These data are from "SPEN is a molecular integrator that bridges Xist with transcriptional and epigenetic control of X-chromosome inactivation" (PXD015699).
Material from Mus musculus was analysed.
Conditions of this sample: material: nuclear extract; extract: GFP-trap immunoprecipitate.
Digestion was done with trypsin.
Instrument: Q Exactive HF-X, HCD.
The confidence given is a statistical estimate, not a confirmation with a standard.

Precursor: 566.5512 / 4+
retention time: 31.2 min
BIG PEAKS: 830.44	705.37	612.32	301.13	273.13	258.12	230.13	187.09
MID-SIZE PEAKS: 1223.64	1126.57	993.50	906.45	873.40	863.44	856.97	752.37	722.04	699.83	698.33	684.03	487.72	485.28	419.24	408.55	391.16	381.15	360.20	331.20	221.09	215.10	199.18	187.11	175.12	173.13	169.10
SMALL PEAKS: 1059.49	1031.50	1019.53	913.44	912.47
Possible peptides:
#1 VDAGHAFLTKPPAREPASSPSK (prob. 0.90)
Formula: C100H159N29O31
Calculated mass: 2262.1757 Da
Error: +0.0 ppm
Bond coverage: 8 of 21
From protein: Nuclear receptor corepressor 2 (Ncor2, Q9WU42)
Residues: 1911-1932
Species: Mus musculus
Residues the ladder does not order: A3-A6, L8-T9, P12-S19, P20-K22
Labelled peaks: 187.11: a2, 215.10: b2, 331.20: y3, 381.15: internal DAGH, 408.55: y12+++, 612.32: y12++, 698.33: b7, 722.04: y21+++, 856.97: y16++, 912.47: b9, 1126.57: y11, 1223.64: y12